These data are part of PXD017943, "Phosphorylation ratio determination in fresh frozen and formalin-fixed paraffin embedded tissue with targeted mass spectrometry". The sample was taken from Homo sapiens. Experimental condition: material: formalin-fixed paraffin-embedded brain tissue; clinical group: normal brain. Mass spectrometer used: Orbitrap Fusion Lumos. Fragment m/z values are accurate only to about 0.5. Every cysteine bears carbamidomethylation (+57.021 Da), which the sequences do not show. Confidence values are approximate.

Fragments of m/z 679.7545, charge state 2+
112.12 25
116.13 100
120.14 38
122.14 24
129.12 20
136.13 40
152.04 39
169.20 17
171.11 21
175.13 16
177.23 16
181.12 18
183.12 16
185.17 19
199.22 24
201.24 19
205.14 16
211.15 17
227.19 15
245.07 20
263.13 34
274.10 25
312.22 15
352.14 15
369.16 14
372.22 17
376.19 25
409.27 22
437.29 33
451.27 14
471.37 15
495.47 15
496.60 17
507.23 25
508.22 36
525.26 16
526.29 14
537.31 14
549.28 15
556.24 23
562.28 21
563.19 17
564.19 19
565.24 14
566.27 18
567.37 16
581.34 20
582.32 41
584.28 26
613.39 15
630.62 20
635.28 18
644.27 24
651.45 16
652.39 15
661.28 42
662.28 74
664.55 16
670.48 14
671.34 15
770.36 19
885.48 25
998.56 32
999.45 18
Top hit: GFS[Phospho]YFGEDLM[Oxidation]P, 0.99
Error: +0.5 ppm
Intensity explained: 34%
Protein match: Protein kinase C epsilon type (PRKCE, Q02156)
Species: Homo sapiens
Precursor neutral mass: 1357.494 Da
Stretches of unproven order: G1-F2, Y4-D8
Peaks accounted for: 116.13 (y1); 120.14 (immonium F); 136.13 (immonium Y); 177.23 (a2); 205.14 (b2); 245.07 (y2-H2O); 263.13 (y2); 274.10 (b3-H3PO4); 372.22 (b3); 376.19 (y3); 437.29 (b4-H3PO4); 507.23 (a4); 584.28 (b5-H3PO4); 770.36 (b7-H3PO4); 885.48 (b8-H3PO4); 998.56 (b9-H3PO4); 999.45 (b9-H3PO4 isotope)